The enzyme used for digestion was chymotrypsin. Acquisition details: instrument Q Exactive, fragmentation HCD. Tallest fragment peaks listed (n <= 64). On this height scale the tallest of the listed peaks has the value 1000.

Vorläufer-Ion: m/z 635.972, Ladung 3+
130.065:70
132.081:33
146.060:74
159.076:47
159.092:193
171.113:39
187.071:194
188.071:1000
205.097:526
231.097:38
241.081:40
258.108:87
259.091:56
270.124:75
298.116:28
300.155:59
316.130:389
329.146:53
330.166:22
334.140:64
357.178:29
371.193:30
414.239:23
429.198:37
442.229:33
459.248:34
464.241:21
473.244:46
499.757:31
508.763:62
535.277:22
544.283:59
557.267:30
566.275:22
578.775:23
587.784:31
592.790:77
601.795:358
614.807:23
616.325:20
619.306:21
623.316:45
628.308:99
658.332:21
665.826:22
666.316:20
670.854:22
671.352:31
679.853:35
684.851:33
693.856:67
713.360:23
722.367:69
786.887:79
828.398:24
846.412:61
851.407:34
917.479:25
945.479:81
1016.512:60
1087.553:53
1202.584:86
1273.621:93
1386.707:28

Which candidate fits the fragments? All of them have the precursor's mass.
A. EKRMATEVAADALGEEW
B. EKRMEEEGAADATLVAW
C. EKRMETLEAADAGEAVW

A, EKRMATEVAADALGEEW. For the b and y ions, the match counts are 18 for A, 4 for B and 3 for C.

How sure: firm
Fragment ions:
159.076: int. AD-CO
159.092: imm. W
171.113: int. VA
187.071: int. AD
205.097: y1
231.097: int. TE
241.081: int. EE-H2O
258.108: int. AAD
259.091: int. EE
300.155: b5-NH3++
316.130: y2-H2O
329.146: int. AADA
330.166: int. TEV
334.140: y2
357.178: int. VAAD
371.193: int. EVAA
429.198: int. LGEE
464.241: b8-H2O++
473.244: b8++
499.757: b9-H2O++
508.763: b9++
535.277: b10-H2O++
544.283: b10++
592.790: b11-H2O++
601.795: b11++
616.325: b5
628.308: b12-H2O++
684.851: b13-H2O++
693.856: b13++
713.360: b14-H2O++
722.367: b14++
786.887: b15++
828.398: b7-H2O
846.412: b7
851.407: b16++
945.479: b8
1016.512: b9
1087.553: b10
1202.584: b11
1273.621: b12
1386.707: b13